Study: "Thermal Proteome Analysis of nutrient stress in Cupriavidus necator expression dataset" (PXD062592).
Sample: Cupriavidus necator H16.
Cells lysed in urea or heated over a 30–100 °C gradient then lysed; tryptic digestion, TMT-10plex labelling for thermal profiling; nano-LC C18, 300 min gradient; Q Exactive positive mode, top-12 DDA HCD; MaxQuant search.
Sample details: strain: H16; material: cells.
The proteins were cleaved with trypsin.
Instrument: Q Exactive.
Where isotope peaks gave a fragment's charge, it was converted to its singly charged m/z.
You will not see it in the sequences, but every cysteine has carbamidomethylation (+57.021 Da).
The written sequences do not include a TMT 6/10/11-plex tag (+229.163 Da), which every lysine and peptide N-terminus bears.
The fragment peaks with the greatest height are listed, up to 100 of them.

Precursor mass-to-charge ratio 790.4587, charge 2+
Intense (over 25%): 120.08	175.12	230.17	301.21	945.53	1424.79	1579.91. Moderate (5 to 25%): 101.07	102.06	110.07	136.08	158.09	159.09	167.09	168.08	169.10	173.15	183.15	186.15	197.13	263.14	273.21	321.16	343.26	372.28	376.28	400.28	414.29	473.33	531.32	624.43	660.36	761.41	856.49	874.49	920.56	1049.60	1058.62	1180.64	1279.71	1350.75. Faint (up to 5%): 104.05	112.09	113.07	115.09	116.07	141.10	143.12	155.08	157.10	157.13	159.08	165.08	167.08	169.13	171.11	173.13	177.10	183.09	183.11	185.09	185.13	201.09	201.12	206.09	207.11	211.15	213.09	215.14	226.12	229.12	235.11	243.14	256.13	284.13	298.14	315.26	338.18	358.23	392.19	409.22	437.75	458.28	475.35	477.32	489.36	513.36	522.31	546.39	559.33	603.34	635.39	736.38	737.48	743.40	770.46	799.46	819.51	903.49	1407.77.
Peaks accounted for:
imm. E: 102.06
imm. M: 104.05
imm. R-NH3: 112.09
imm. Y: 136.08
y1-NH3: 158.09
y1: 175.12
intact tag: 230.17
a1: 273.21
b1: 301.21
y2-NH3: 321.16
y2: 338.18
a2: 372.28
y3-NH3: 392.19
b2: 400.28
y3: 409.22
y4: 522.31
b3: 531.32
y5: 635.39
b4: 660.36
b5-H2O: 743.40
b5: 761.41
y7: 819.51
b6-H2O: 856.49
b6: 874.49
y8: 920.56
b7: 945.53
y9: 1049.60
b8: 1058.62
y10: 1180.64
y11: 1279.71
p: 1579.91
Candidate: AVMETLAIIAYR
Confidence: near certain, 99%
Alternatives: none
Formula: C69[13C]4H123N16[15N]O19S
Calculated mass: 1578.9006 Da
Mass error: +1.4 ppm
Intensity explained: 53%
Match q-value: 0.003
Observed mass: 1578.903 Da
Order not fixed by the main ion series: none